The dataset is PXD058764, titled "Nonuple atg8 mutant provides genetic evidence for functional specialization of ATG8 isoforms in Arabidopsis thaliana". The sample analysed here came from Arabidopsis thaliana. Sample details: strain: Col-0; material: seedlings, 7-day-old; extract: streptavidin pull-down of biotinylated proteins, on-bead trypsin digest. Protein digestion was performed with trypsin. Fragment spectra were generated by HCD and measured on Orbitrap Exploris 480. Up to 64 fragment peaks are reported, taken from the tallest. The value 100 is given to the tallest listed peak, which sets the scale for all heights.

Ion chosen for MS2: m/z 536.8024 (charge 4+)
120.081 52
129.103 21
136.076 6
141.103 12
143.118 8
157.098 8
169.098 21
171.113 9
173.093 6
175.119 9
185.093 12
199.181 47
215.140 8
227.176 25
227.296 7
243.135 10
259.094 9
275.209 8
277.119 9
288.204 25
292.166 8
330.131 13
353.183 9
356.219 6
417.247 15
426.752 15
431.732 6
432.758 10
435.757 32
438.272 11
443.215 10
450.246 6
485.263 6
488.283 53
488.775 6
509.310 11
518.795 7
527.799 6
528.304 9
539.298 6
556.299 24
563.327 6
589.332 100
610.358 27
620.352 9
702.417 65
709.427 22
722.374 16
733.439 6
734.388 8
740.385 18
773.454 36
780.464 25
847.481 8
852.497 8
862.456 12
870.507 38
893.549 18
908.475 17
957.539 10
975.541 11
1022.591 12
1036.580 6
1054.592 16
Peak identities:
y2 +KK	275.21
y3 +Y	438.27
y4 +A	509.31
y5 +T	610.36
y6 +V	709.43
y7 +A	780.46
y8 +L	893.55
y9 +E	1022.59
b2 +LG	171.11
b5 +AAH	450.25
b6 +L	563.33
b7 +G	620.35
b8 +L	733.44
b9 +N	847.48
b10 +Q	975.54
y1-18	129.10
a2	143.12
immonium F	120.08
immonium Y	136.08
Sequence: LGAAHLGLNQFELAVTAYKK - confident
PTMs: none
Formula: C99H158N26O27
Calculated mass: 2143.1790 Da
Mass error: +0.7 ppm
Explained intensity: 26%
Order taken from the database: L1-G2, A3-H5